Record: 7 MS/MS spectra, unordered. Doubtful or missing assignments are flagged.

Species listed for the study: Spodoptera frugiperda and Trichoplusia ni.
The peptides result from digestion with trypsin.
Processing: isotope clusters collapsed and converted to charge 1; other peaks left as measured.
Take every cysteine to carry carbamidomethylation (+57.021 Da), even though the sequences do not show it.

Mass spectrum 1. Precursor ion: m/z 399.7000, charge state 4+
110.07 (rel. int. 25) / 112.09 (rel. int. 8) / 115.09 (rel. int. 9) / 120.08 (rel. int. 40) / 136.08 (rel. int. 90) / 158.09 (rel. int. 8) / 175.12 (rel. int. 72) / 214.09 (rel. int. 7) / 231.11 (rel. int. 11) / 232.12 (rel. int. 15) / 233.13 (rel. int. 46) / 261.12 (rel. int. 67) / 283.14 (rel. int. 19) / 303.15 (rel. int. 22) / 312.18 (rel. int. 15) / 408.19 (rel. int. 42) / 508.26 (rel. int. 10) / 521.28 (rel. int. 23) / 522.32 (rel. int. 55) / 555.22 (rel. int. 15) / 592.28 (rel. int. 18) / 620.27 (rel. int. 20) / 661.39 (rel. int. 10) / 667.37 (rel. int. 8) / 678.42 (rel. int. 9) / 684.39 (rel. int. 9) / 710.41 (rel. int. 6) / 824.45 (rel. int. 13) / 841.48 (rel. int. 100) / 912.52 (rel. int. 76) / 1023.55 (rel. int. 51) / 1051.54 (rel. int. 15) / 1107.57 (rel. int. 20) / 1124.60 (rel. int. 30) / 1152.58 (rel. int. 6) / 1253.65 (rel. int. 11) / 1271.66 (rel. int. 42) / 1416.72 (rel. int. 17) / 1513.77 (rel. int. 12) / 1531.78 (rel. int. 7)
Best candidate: PYFM(+15.99)EAYRPIHR
P(correct): 99%
Precursor mass error: -0.4 ppm | Share of listed intensity explained: 79% | Observed mass: 1594.771 Da | Residues whose order the peaks leave open: P1-Y2, P9-I10
Ions assigned:
110.07 (rel. int. 25) "immonium H" / 112.09 (rel. int. 8) "immonium R-NH3" / 115.09 (rel. int. 9) "?" / 120.08 (rel. int. 40) "immonium F" / 136.08 (rel. int. 90) "immonium Y" / 158.09 (rel. int. 8) "y1-NH3+" / 175.12 (rel. int. 72) "y1+" / 214.09 (rel. int. 7) "?" / 231.11 (rel. int. 11) "?" / 232.12 (rel. int. 15) "?" / 233.13 (rel. int. 46) "a2+" / 261.12 (rel. int. 67) "b2+" / 283.14 (rel. int. 19) "?" / 303.15 (rel. int. 22) "?" / 312.18 (rel. int. 15) "y2+" / 408.19 (rel. int. 42) "b3+" / 508.26 (rel. int. 10) "?" / 521.28 (rel. int. 23) "y8++" / 522.32 (rel. int. 55) "y4+" / 555.22 (rel. int. 15) "b4+" / 592.28 (rel. int. 18) "?" / 620.27 (rel. int. 20) "b5-CH4SO+" / 661.39 (rel. int. 10) "y5-NH3+" / 667.37 (rel. int. 8) "?" / 678.42 (rel. int. 9) "y5+" / 684.39 (rel. int. 9) "?" / 710.41 (rel. int. 6) "?" / 824.45 (rel. int. 13) "y6-NH3+" / 841.48 (rel. int. 100) "y6+" / 912.52 (rel. int. 76) "y7+" / 1023.55 (rel. int. 51) "y8-H2O+" / 1051.54 (rel. int. 15) "?" / 1107.57 (rel. int. 20) "?" / 1124.60 (rel. int. 30) "y9-CH4SO+" / 1152.58 (rel. int. 6) "?" / 1253.65 (rel. int. 11) "?" / 1271.66 (rel. int. 42) "y10-CH4SO+" / 1416.72 (rel. int. 17) "?" / 1513.77 (rel. int. 12) "?" / 1531.78 (rel. int. 7) "?"

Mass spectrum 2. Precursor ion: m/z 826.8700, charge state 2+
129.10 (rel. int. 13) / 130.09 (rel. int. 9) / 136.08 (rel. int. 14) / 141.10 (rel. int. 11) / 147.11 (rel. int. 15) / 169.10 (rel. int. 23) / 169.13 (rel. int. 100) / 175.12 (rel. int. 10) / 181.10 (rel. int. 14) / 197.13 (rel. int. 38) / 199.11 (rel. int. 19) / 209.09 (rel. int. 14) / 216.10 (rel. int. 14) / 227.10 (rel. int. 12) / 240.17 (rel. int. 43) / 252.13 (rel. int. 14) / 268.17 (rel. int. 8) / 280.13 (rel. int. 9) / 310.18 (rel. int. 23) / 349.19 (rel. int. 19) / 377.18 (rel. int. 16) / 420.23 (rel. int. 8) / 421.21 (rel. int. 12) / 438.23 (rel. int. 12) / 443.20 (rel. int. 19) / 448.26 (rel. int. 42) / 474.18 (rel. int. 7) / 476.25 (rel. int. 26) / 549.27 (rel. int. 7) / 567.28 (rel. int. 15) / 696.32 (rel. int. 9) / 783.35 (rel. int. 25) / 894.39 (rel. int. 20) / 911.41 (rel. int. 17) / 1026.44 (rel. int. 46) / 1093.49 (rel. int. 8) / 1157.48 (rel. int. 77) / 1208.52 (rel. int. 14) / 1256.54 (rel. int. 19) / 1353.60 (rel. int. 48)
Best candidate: EPAPVMDQSEEQYK selected as M+2
P(correct): 99%
Share of listed intensity explained: 81% | Observed mass: 1651.725 Da (M+2 peak) | Residues whose order the peaks leave open: E1-P2
Ions assigned:
129.10 (rel. int. 13) "y1-H2O+" / 130.09 (rel. int. 9) "y1-NH3+" / 136.08 (rel. int. 14) "immonium Y" / 141.10 (rel. int. 11) "internal PA-CO" / 147.11 (rel. int. 15) "y1+" / 169.10 (rel. int. 23) "internal PA" / 169.13 (rel. int. 100) "internal PV-CO" / 175.12 (rel. int. 10) "?" / 181.10 (rel. int. 14) "?" / 197.13 (rel. int. 38) "internal PV" / 199.11 (rel. int. 19) "a2+" / 209.09 (rel. int. 14) "b2-H2O+" / 216.10 (rel. int. 14) "internal QS" / 227.10 (rel. int. 12) "b2+" / 240.17 (rel. int. 43) "?" / 252.13 (rel. int. 14) "?" / 268.17 (rel. int. 8) "internal APV" / 280.13 (rel. int. 9) "b3-H2O+" / 310.18 (rel. int. 23) "y2+" / 349.19 (rel. int. 19) "?" / 377.18 (rel. int. 16) "b4-H2O+" / 420.23 (rel. int. 8) "y3-H2O+" / 421.21 (rel. int. 12) "y3-NH3+" / 438.23 (rel. int. 12) "y3+" / 443.20 (rel. int. 19) "internal PVMD" / 448.26 (rel. int. 42) "?" / 474.18 (rel. int. 7) "internal QSEE" / 476.25 (rel. int. 26) "b5-H2O+" / 549.27 (rel. int. 7) "y4-H2O+" / 567.28 (rel. int. 15) "y4+" / 696.32 (rel. int. 9) "y5+" / 783.35 (rel. int. 25) "y6+" / 894.39 (rel. int. 20) "y7-NH3+" / 911.41 (rel. int. 17) "y7+" / 1026.44 (rel. int. 46) "y8+" / 1093.49 (rel. int. 8) "?" / 1157.48 (rel. int. 77) "y9+" / 1208.52 (rel. int. 14) "?" / 1256.54 (rel. int. 19) "y10+" / 1353.60 (rel. int. 48) "y11+"

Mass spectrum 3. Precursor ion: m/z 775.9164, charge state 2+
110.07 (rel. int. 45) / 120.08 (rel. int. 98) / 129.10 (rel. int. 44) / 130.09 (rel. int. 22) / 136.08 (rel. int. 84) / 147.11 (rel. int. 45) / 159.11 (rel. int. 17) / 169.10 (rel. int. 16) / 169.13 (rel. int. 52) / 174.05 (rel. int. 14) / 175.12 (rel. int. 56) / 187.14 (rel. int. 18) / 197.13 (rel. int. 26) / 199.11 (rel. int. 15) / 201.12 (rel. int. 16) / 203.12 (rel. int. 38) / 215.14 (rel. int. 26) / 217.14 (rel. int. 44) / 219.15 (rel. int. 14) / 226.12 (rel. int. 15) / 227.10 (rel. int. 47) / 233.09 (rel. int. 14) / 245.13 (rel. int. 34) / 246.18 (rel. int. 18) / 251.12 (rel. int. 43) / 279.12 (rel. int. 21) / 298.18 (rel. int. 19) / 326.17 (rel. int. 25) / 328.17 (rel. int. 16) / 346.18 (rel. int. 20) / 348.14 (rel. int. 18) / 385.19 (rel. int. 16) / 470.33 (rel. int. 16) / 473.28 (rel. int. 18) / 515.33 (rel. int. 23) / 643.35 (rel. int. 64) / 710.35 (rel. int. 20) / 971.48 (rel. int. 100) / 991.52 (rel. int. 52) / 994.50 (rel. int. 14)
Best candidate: LMTLTPAISNQYAK
P(correct): 85%
Precursor mass error: +0.5 ppm | Share of listed intensity explained: 30% | Observed mass: 1549.818 Da | Residues whose order the peaks leave open: L1-M2, L4-T5, P6-I8, S9-A13
Ions assigned:
110.07 (rel. int. 45) "?" / 120.08 (rel. int. 98) "?" / 129.10 (rel. int. 44) "y1-H2O+" / 130.09 (rel. int. 22) "y1-NH3+" / 136.08 (rel. int. 84) "immonium Y" / 147.11 (rel. int. 45) "y1+" / 159.11 (rel. int. 17) "?" / 169.10 (rel. int. 16) "?" / 169.13 (rel. int. 52) "?" / 174.05 (rel. int. 14) "?" / 175.12 (rel. int. 56) "?" / 187.14 (rel. int. 18) "?" / 197.13 (rel. int. 26) "?" / 199.11 (rel. int. 15) "?" / 201.12 (rel. int. 16) "y2-NH3+" / 203.12 (rel. int. 38) "?" / 215.14 (rel. int. 26) "?" / 217.14 (rel. int. 44) "a2+" / 219.15 (rel. int. 14) "?" / 226.12 (rel. int. 15) "?" / 227.10 (rel. int. 47) "?" / 233.09 (rel. int. 14) "?" / 245.13 (rel. int. 34) "b2+" / 246.18 (rel. int. 18) "?" / 251.12 (rel. int. 43) "?" / 279.12 (rel. int. 21) "?" / 298.18 (rel. int. 19) "?" / 326.17 (rel. int. 25) "?" / 328.17 (rel. int. 16) "b3-H2O+" / 346.18 (rel. int. 20) "b3+" / 348.14 (rel. int. 18) "?" / 385.19 (rel. int. 16) "?" / 470.33 (rel. int. 16) "?" / 473.28 (rel. int. 18) "?" / 515.33 (rel. int. 23) "?" / 643.35 (rel. int. 64) "?" / 710.35 (rel. int. 20) "y6+" / 971.48 (rel. int. 100) "?" / 991.52 (rel. int. 52) "y9+" / 994.50 (rel. int. 14) "?"

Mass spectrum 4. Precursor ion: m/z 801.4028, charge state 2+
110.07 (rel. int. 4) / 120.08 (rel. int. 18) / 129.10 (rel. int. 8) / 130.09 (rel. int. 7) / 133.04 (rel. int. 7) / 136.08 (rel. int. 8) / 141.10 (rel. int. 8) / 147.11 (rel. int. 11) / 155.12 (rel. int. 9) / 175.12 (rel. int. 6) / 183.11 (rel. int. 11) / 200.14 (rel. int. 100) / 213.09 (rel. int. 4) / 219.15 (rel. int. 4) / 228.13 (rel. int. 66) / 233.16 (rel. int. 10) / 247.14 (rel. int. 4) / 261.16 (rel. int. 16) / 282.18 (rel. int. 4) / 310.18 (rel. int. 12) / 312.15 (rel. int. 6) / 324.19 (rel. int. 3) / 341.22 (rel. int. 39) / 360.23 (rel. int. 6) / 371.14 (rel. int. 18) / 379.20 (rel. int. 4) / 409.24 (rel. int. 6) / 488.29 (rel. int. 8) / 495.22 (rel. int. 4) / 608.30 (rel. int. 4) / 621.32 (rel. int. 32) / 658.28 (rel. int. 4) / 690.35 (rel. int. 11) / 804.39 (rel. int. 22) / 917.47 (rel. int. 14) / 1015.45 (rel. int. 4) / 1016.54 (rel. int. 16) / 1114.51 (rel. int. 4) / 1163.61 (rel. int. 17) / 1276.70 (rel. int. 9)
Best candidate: NILFVINS(+79.97)PDVYK
P(correct): 99%
Precursor mass error: +0.5 ppm | Share of listed intensity explained: 85% | Observed mass: 1600.791 Da | Residues whose order the peaks leave open: N1-I2, I6-S8, P9-D10
Ions assigned:
110.07 (rel. int. 4) "?" / 120.08 (rel. int. 18) "immonium F" / 129.10 (rel. int. 8) "y1-H2O+" / 130.09 (rel. int. 7) "y1-NH3+" / 133.04 (rel. int. 7) "?" / 136.08 (rel. int. 8) "immonium Y" / 141.10 (rel. int. 8) "?" / 147.11 (rel. int. 11) "y1+" / 155.12 (rel. int. 9) "?" / 175.12 (rel. int. 6) "?" / 183.11 (rel. int. 11) "?" / 200.14 (rel. int. 100) "a2+" / 213.09 (rel. int. 4) "internal PD" / 219.15 (rel. int. 4) "internal FV-CO" / 228.13 (rel. int. 66) "b2+" / 233.16 (rel. int. 10) "internal LF-CO" / 247.14 (rel. int. 4) "internal FV" / 261.16 (rel. int. 16) "internal LF" / 282.18 (rel. int. 4) "?" / 310.18 (rel. int. 12) "y2+" / 312.15 (rel. int. 6) "internal PDV" / 324.19 (rel. int. 3) "b3-NH3+" / 341.22 (rel. int. 39) "b3+" / 360.23 (rel. int. 6) "internal LFV" / 371.14 (rel. int. 18) "?" / 379.20 (rel. int. 4) "?" / 409.24 (rel. int. 6) "y3+" / 488.29 (rel. int. 8) "b4+" / 495.22 (rel. int. 4) "?" / 608.30 (rel. int. 4) "?" / 621.32 (rel. int. 32) "y5+" / 658.28 (rel. int. 4) "?" / 690.35 (rel. int. 11) "y6-H3PO4+" / 804.39 (rel. int. 22) "y7-H3PO4+" / 917.47 (rel. int. 14) "y8-H3PO4+" / 1015.45 (rel. int. 4) "y8+" / 1016.54 (rel. int. 16) "y9-H3PO4+" / 1114.51 (rel. int. 4) "y9+" / 1163.61 (rel. int. 17) "y10-H3PO4+" / 1276.70 (rel. int. 9) "y11-H3PO4+"

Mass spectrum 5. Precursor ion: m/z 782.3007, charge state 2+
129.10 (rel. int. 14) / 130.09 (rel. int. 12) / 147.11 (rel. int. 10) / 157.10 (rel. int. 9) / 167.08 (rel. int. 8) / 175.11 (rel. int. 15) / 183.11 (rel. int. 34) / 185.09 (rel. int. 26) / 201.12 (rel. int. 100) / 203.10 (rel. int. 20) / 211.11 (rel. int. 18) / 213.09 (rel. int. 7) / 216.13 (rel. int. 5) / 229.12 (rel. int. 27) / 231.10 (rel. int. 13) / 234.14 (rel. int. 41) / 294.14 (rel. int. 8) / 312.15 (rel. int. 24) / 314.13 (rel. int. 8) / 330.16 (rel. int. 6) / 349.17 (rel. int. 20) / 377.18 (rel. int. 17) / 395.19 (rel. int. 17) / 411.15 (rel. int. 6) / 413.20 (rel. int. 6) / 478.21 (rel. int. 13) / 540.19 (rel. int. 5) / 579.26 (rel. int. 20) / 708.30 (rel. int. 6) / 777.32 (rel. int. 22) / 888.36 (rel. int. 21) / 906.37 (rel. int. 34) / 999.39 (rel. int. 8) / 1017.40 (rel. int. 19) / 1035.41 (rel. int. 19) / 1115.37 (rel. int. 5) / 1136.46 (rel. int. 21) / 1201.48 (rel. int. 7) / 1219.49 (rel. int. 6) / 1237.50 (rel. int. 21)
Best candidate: EVTTEES(+79.97)ETEDSK
P(correct): 99%
Precursor mass error: -0.3 ppm | Share of listed intensity explained: 76% | Observed mass: 1562.587 Da | Residues whose order the peaks leave open: E1-V2, T4-S7
Ions assigned:
129.10 (rel. int. 14) "y1-H2O+" / 130.09 (rel. int. 12) "y1-NH3+" / 147.11 (rel. int. 10) "y1+" / 157.10 (rel. int. 9) "?" / 167.08 (rel. int. 8) "?" / 175.11 (rel. int. 15) "internal TT-CO" / 183.11 (rel. int. 34) "?" / 185.09 (rel. int. 26) "internal TT-H2O" / 201.12 (rel. int. 100) "a2+" / 203.10 (rel. int. 20) "internal TT" / 211.11 (rel. int. 18) "b2-H2O+" / 213.09 (rel. int. 7) "internal TE-H2O" / 216.13 (rel. int. 5) "y2-H2O+" / 229.12 (rel. int. 27) "b2+" / 231.10 (rel. int. 13) "internal TE" / 234.14 (rel. int. 41) "y2+" / 294.14 (rel. int. 8) "?" / 312.15 (rel. int. 24) "b3-H2O+" / 314.13 (rel. int. 8) "?" / 330.16 (rel. int. 6) "b3+" / 349.17 (rel. int. 20) "y3+" / 377.18 (rel. int. 17) "?" / 395.19 (rel. int. 17) "?" / 411.15 (rel. int. 6) "?" / 413.20 (rel. int. 6) "b4-H2O+" / 478.21 (rel. int. 13) "y4+" / 540.19 (rel. int. 5) "?" / 579.26 (rel. int. 20) "y5+" / 708.30 (rel. int. 6) "y6+" / 777.32 (rel. int. 22) "y7-H3PO4+" / 888.36 (rel. int. 21) "?" / 906.37 (rel. int. 34) "y8-H3PO4+" / 999.39 (rel. int. 8) "?" / 1017.40 (rel. int. 19) "?" / 1035.41 (rel. int. 19) "y9-H3PO4+" / 1115.37 (rel. int. 5) "y9-H2O+" / 1136.46 (rel. int. 21) "y10-H3PO4+" / 1201.48 (rel. int. 7) "?" / 1219.49 (rel. int. 6) "?" / 1237.50 (rel. int. 21) "y11-H3PO4+"

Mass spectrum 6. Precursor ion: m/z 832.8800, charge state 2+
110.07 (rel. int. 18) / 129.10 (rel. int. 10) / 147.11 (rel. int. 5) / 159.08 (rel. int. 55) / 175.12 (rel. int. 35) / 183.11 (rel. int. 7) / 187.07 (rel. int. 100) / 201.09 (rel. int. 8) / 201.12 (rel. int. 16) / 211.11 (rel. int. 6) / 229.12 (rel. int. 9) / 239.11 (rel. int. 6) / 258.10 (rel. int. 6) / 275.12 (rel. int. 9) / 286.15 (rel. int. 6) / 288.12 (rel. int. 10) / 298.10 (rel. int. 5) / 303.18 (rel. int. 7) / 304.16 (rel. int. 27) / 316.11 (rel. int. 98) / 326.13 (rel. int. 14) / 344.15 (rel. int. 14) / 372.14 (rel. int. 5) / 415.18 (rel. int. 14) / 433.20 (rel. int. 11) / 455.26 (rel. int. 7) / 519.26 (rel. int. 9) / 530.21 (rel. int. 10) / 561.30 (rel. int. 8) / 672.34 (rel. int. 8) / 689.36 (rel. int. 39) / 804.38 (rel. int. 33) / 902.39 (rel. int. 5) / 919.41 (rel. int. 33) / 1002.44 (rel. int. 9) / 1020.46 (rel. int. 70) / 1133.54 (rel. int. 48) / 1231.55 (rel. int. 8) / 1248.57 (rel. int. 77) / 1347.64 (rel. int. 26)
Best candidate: DAEVDLTDDQKEER selected as M+2
P(correct): 99%
Share of listed intensity explained: 90% | Observed mass: 1663.745 Da (M+2 peak) | Residues whose order the peaks leave open: D1-A2
Ions assigned:
110.07 (rel. int. 18) "?" / 129.10 (rel. int. 10) "?" / 147.11 (rel. int. 5) "?" / 159.08 (rel. int. 55) "a2+" / 175.12 (rel. int. 35) "y1+" / 183.11 (rel. int. 7) "?" / 187.07 (rel. int. 100) "b2+" / 201.09 (rel. int. 8) "internal AE" / 201.12 (rel. int. 16) "internal EV-CO" / 211.11 (rel. int. 6) "internal EV-H2O" / 229.12 (rel. int. 9) "internal EV" / 239.11 (rel. int. 6) "?" / 258.10 (rel. int. 6) "?" / 275.12 (rel. int. 9) "?" / 286.15 (rel. int. 6) "y2-H2O+" / 288.12 (rel. int. 10) "a3+" / 298.10 (rel. int. 5) "b3-H2O+" / 303.18 (rel. int. 7) "?" / 304.16 (rel. int. 27) "y2+" / 316.11 (rel. int. 98) "b3+" / 326.13 (rel. int. 14) "internal EVD-H2O" / 344.15 (rel. int. 14) "internal EVD" / 372.14 (rel. int. 5) "?" / 415.18 (rel. int. 14) "b4+" / 433.20 (rel. int. 11) "y3+" / 455.26 (rel. int. 7) "?" / 519.26 (rel. int. 9) "?" / 530.21 (rel. int. 10) "b5+" / 561.30 (rel. int. 8) "y4+" / 672.34 (rel. int. 8) "y5-NH3+" / 689.36 (rel. int. 39) "y5+" / 804.38 (rel. int. 33) "y6+" / 902.39 (rel. int. 5) "y7-NH3+" / 919.41 (rel. int. 33) "y7+" / 1002.44 (rel. int. 9) "y8-H2O+" / 1020.46 (rel. int. 70) "y8+" / 1133.54 (rel. int. 48) "y9+" / 1231.55 (rel. int. 8) "y10-NH3+" / 1248.57 (rel. int. 77) "y10+" / 1347.64 (rel. int. 26) "y11+"

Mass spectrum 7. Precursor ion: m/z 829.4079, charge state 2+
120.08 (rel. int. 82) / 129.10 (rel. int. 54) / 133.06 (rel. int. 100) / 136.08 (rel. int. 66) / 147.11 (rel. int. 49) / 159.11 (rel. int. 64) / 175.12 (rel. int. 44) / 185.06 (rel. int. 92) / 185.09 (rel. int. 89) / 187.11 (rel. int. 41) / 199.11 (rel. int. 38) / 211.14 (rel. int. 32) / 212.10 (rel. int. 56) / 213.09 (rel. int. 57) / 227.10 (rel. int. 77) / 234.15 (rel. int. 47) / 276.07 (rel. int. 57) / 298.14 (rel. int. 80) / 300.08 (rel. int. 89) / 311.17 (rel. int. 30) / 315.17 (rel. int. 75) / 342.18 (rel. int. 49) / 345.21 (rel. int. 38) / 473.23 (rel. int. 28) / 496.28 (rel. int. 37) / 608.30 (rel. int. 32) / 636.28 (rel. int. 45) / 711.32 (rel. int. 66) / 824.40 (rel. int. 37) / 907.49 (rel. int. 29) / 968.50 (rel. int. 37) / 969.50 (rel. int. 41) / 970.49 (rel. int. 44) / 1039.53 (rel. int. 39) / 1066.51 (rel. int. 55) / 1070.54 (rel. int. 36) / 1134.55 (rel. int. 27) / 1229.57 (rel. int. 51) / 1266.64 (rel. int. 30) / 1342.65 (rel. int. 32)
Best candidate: DPPNVYSYLNSM(+15.99)LK selected as M+1
P(correct): 55%
Observed mass: 1656.801 Da (M+1 peak)
Ions assigned:
120.08 (rel. int. 82) "?" / 129.10 (rel. int. 54) "y1-H2O+" / 133.06 (rel. int. 100) "?" / 136.08 (rel. int. 66) "immonium Y" / 147.11 (rel. int. 49) "y1+" / 159.11 (rel. int. 64) "?" / 175.12 (rel. int. 44) "?" / 185.06 (rel. int. 92) "?" / 185.09 (rel. int. 89) "a2+" / 187.11 (rel. int. 41) "?" / 199.11 (rel. int. 38) "?" / 211.14 (rel. int. 32) "?" / 212.10 (rel. int. 56) "?" / 213.09 (rel. int. 57) "b2+" / 227.10 (rel. int. 77) "?" / 234.15 (rel. int. 47) "?" / 276.07 (rel. int. 57) "?" / 298.14 (rel. int. 80) "?" / 300.08 (rel. int. 89) "?" / 311.17 (rel. int. 30) "?" / 315.17 (rel. int. 75) "?" / 342.18 (rel. int. 49) "?" / 345.21 (rel. int. 38) "?" / 473.23 (rel. int. 28) "?" / 496.28 (rel. int. 37) "?" / 608.30 (rel. int. 32) "y5+" / 636.28 (rel. int. 45) "?" / 711.32 (rel. int. 66) "?" / 824.40 (rel. int. 37) "?" / 907.49 (rel. int. 29) "y8-CH4SO+" / 968.50 (rel. int. 37) "?" / 969.50 (rel. int. 41) "?" / 970.49 (rel. int. 44) "?" / 1039.53 (rel. int. 39) "?" / 1066.51 (rel. int. 55) "?" / 1070.54 (rel. int. 36) "y9-CH4SO+" / 1134.55 (rel. int. 27) "y9+" / 1229.57 (rel. int. 51) "?" / 1266.64 (rel. int. 30) "?" / 1342.65 (rel. int. 32) "?"